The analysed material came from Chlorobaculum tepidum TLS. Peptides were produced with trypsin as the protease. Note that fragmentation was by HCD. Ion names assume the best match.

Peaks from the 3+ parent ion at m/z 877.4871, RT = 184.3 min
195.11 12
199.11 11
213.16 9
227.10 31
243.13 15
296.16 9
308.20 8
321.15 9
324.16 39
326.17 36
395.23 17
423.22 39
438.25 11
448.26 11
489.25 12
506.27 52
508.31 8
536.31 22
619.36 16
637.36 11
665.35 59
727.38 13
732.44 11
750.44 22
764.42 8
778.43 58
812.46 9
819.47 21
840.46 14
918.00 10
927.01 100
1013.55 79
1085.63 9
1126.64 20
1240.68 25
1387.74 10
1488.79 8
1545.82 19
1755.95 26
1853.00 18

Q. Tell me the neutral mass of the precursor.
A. 2629.439 Da, calculated as (m/z − 1.00728) × 3.

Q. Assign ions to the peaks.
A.
506.27,y(4)
619.36,y(5) +L
732.44,y(6) +L
819.47,y(7) +S
1013.55,y(9) +HG
1126.64,y(10) +L
1240.68,y(11) +N
1387.74,y(12) +F
1488.79,y(13) +T
1545.82,y(14) +G
1755.95,y(16) +PL
1853.00,y(17) +P
927.01,y(17)^2
195.11,b(2) +PP
324.16,b(3) +E
423.22,b(4) +V
536.31,b(5) +L
665.35,b(6) +E
778.43,b(7) +L
1085.63,b(10) +PPL
321.15,y(2)-NH3
489.25,y(4)-NH3
918.00,y(17)-H2O^2
296.16,a(3)
395.23,a(4)
508.31,a(5)
637.36,a(6)
750.44,a(7)
199.11,PE-CO internal
213.16,VL internal
227.10,PE internal
243.13,LE internal
308.20,LPP internal
326.17,PEV internal

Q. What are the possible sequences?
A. PPEVLELPPLGTFNLHGSLLPAYR [fairly high]

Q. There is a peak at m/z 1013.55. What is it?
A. Identity of m/z 1013.55: y(9) - the last 9 residues (HGSLLPAYR), charge 1+.